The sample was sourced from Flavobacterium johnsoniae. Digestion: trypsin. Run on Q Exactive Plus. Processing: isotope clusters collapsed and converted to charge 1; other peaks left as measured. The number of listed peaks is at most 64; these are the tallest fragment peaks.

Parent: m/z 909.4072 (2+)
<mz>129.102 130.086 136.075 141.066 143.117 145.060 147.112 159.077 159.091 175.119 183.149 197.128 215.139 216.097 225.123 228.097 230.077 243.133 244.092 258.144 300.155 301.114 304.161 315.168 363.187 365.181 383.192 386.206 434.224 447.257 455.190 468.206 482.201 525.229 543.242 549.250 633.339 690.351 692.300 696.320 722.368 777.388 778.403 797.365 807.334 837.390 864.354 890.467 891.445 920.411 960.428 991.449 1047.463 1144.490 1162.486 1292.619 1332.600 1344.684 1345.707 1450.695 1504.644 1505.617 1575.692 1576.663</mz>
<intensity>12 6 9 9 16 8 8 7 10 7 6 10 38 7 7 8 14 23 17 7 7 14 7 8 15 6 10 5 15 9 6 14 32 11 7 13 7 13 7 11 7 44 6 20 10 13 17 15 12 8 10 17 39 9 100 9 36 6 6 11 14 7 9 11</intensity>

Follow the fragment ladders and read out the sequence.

Precursor m/z 909.4072, charge 2+, neutral mass 1816.800 Da.

From the C-terminus, the y series, with water plus one proton (19.018) as its origin:
y1 147.112: +128.094 = K
y3 363.187: +216.075 = a mass that would fit D + T, or E + S
y4 434.224: +71.037 = A
y5 549.250: +115.026 = D
y6 696.320: +147.070 = F
y7 797.365: +101.045 = T
y8 960.428: +163.063 = Y
y9 1047.463: +87.035 = S
y10 1162.486: +115.023 = D
y12 1332.600: +170.114 = a mass that would fit A + V, or G + L/I
y13 1504.644: +172.044 = D(+57.02)
y14 1575.692: +71.048 = A
What remains between the final y ion and the whole peptide (MH+)? 242.12 = a mass that would fit E + L/I, or N + Q

The b-ion series, read from the N-terminus, with a start of 1.007 (one proton):
b2 243.133: +242.126 = a mass that would fit E + L/I, or K + N
b ion 543.242: +300.109 = a mass that would fit H + Y, or N + W

The complement of y 1332.600 lies 57.03 from b 543.242: G
The complement of y 1162.486 lies 113.09 from b 543.242: L/I

That gives [242.126 Da]AD(+57.02)GLDSYTFDA[216.075 Da]K; these steps do not settle the rest. Read L as L or I.

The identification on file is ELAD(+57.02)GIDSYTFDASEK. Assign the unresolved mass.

242.126 = EL (calculated 242.127)
216.075 = SE (calculated 216.075)
Its calculated mass is 1816.800 Da, and the precursor gives 1816.800.

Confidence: probable, 90%
Fragment annotation: 1162.486 = y10 | 1047.463 = y9 | 215.139 = a2 | 1332.600 = y12 | 243.133 = b2 | 797.365 = y7 | 244.092 = int AD(+57.02) | 363.187 = y3 | 434.224 = y4 | 1504.644 = y13 | 230.077 = int D(+57.02)G | 301.114 = int AD(+57.02)G | 468.206 = b4-H2O | 549.250 = y5 | 129.102 = y1-H2O | 525.229 = b5-H2O | 696.320 = y6 | 960.428 = y8 | 136.075 = imm Y | 1575.692 = y14 | 141.066 = int AS-H2O | 147.112 = y1 | 159.077 = int AS | 216.097 = int AD(+57.02)-CO | 543.242 = b5 | 225.123 = b2-H2O | 258.144 = y2-H2O | 130.086 = y1-NH3